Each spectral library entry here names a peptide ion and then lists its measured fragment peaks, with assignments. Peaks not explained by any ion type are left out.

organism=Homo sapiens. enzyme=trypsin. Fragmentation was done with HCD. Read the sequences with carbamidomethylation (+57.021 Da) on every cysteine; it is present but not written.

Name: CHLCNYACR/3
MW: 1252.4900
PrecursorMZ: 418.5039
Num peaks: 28
110.072 68 H immonium
112.087 30 R-17 immonium
133.043 186 a1
136.076 866 Y immonium
158.093 44 y1-17
168.079 22 y2^2+
175.119 282 y1
232.075 43 AC internal
270.102 25 a2
275.081 29 CN internal
285.129 23 y4^2+
286.110 53 b4^2+
298.097 437 b2
318.124 144 y2-17
335.150 922 y2
389.160 37 y3-17
393.171 32 b3-18
406.187 999 y3
411.181 379 b3
543.218 30 a4
569.251 163 y4
571.212 164 b4
657.260 44 a5
666.267 61 y5-17
668.229 27 b5-17
683.293 37 y5
685.255 229 b5
831.291 31 b6-17
Chance of being right: 99%